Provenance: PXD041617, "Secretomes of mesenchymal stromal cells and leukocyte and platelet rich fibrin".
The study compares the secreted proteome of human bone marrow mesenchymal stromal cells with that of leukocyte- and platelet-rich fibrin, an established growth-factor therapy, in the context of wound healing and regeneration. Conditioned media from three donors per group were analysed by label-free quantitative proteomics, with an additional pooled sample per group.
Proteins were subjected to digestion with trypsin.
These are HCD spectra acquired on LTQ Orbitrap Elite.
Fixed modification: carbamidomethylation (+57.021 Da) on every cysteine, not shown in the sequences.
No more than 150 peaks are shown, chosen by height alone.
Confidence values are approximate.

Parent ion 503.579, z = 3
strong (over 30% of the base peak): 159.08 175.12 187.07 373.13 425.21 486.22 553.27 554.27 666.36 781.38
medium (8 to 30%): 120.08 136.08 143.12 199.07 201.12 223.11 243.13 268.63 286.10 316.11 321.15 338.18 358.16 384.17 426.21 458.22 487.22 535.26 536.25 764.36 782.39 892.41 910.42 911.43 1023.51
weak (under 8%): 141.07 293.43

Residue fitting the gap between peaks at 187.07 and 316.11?
The spacing comes out at 129.04. That corresponds to glutamate (E), residue mass 129.04.

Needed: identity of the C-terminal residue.
Arginine, i.e. R.

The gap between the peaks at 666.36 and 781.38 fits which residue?
Observed difference: 115.02. Matching residue: aspartate (D). Residue mass: 115.03.

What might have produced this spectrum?
  DAEGILEDLQSYR (almost certain, 99%)

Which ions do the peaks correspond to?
{"136.08": "imm(Y)", "159.08": "a2", "175.12": "y1", "187.07": "b2", "243.13": "int LE", "316.11": "b3", "321.15": "y2-NH3", "338.18": "y2", "358.16": "int LED", "373.13": "b4", "425.21": "y3", "426.21": "y3 M+1", "458.22": "a5", "486.22": "b5", "487.22": "b5 M+1", "535.26": "y4-H2O", "536.25": "y4-NH3", "553.27": "y4", "554.27": "y4 M+1", "666.36": "y5", "764.36": "y6-NH3", "781.38": "y6", "782.39": "y6 M+1", "892.41": "y7-H2O", "910.42": "y7", "911.43": "y7 M+1", "1023.51": "y8"}

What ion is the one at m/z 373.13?
The annotation at m/z 373.13 is b4, which stands for the first 4 residues (DAEG), charge 1+.

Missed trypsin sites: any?
Missed cleavages: none.

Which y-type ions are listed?
y1, y2, y3, y4, y5, y6, y7 and y8.

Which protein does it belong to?
CYFIP-related Rac1 interactor B (CYRIB, Q9NUQ9), residues 45 to 57.